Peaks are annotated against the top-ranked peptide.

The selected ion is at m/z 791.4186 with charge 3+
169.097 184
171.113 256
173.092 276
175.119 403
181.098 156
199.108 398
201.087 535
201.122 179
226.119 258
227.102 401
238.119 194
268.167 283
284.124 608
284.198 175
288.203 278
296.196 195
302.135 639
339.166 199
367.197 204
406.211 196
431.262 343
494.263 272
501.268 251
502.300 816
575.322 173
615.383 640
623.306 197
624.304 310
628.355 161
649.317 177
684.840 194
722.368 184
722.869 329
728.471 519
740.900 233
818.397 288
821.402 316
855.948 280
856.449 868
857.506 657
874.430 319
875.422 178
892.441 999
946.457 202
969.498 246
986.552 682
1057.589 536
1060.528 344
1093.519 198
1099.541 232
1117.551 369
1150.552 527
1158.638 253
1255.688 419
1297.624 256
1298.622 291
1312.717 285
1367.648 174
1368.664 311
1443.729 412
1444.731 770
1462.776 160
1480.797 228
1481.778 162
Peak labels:
y1+ 175.12
y2+ 288.20
y3+ 431.26
y4+ 502.30
y5+ 615.38
y6+ 728.47
y7+ 857.51
y8+ 986.55
y9+ 1057.59
y10+ 1158.64
y11+ 1255.69
y11++ 628.36
y12+ 1312.72
y14+ 1480.80
y14++ 740.90
b2+ 199.11
b4+ 367.20
b8+ 821.40
b9+ 892.44
b11+ 1060.53
b12+ 1117.55
y14-H2O+ 1462.78
b2-H2O+ 181.10
b9-H2O+ 874.43
b12-H2O+ 1099.54
b15-H2O+ 1368.66
a2+ 171.11
a3+ 268.17
int PA 169.10
int TA 173.09
int EA 201.09
int PAG 226.12
int TAE-H2O 284.12
int TAE 302.14
int PAPVE 494.26
int PAPVEE 623.31
Match: TPPAPVEEAPAGPTAEELLAE(+14.02)IR
Assignment confidence: 90%
Close rivals: none in contention
Elemental formula: C105H170N26O36
Explained intensity: 63%
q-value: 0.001
Observed mass: 2371.234 Da

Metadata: The sample was sourced from Maribacter sp. MAR_2009_72. Recorded for this sample: strain: MAR_2009_72 (DSM 29384); material: cells; medium: HaHa_100V with 0.3 g/L casamino acids; treatment: galactose; dose: 2 g/L; time: harvest at OD600 0.25. Digested with trypsin. Acquisition: HCD on Q Exactive HF.